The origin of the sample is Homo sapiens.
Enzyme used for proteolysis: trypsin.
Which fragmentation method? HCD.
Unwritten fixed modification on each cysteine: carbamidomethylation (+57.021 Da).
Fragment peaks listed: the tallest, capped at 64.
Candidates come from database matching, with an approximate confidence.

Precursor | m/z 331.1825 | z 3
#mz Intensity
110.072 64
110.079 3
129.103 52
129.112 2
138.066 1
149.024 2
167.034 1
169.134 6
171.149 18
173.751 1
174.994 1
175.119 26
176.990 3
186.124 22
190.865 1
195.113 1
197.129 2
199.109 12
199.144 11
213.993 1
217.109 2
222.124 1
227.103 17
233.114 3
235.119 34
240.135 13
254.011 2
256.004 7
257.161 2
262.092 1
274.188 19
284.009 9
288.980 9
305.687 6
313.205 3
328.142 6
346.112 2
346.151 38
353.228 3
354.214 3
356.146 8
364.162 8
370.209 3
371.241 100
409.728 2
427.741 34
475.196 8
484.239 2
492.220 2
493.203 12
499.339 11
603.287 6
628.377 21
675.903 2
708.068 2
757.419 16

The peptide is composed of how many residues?
The peptide is 8 residues long.

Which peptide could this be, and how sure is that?
HPEEKPVR
Probability correct: 0.99

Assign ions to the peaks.
110.072: imm. H | 129.112: imm. R | 169.134: int. PV-CO | 175.119: y1 | 186.124: y3++ | 197.129: int. PV | 199.109: int. PE-CO | 217.109: b2-H2O | 227.103: int. PE | 235.119: b2 | 257.161: y2-NH3 | 274.188: y2 | 305.687: y5-H2O++ | 346.151: b3-H2O | 353.228: y3-H2O | 354.214: y3-NH3 | 356.146: int. PEE | 364.162: b3 | 370.209: y6-H2O++ | 371.241: y3 | 427.741: y7++ | 475.196: b4-H2O | 484.239: int. PEEK | 493.203: b4 | 499.339: y4 | 603.287: b5-H2O | 628.377: y5 | 757.419: y6